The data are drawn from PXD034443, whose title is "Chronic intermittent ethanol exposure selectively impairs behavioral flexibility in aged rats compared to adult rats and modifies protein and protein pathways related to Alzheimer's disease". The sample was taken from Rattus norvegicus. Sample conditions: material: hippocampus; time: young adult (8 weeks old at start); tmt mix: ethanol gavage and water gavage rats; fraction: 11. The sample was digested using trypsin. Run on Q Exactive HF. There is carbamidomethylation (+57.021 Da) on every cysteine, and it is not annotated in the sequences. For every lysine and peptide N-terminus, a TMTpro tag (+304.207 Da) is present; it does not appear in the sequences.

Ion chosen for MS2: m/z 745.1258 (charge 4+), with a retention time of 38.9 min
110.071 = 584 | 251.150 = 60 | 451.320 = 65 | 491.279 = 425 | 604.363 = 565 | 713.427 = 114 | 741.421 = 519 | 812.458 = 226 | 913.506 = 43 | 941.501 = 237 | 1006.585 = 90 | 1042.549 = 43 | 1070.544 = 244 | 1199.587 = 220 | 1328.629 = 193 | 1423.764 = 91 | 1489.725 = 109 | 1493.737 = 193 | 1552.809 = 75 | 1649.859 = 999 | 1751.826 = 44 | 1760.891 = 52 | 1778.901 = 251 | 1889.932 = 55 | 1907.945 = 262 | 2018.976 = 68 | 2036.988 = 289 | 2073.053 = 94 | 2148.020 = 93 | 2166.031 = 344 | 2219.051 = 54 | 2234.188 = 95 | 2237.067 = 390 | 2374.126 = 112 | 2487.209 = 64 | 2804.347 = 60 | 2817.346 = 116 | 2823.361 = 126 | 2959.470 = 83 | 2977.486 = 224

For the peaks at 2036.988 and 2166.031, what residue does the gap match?
Spacing 129.043 -> glutamate (E), residue mass 129.043.

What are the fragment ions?
110.071: imm. H, 251.150: internal-LH, 451.320: y1, 491.279: b2, 604.363: b3, 713.427: a4, 741.421: b4, 812.458: b5, 913.506: a6, 941.501: b6, 1006.585: y7, 1042.549: a7, 1070.544: b7, 1199.587: b8, 1328.629: b9, 1423.764: y10, 1552.809: y11, 1649.859: y12, 1760.891: y13-H2O, 1778.901: y13, 1889.932: y14-H2O, 1907.945: y14, 2018.976: y15-H2O, 2036.988: y15, 2148.020: y16-H2O, 2166.031: y16, 2219.051: y17-H2O, 2237.067: y17, 2374.126: y18, 2487.209: y19, 2977.486: precursor

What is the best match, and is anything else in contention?
ADLHAEEEEPECTRPQSSGVK
Match confidence: very high, 99%

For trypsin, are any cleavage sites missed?
None were missed.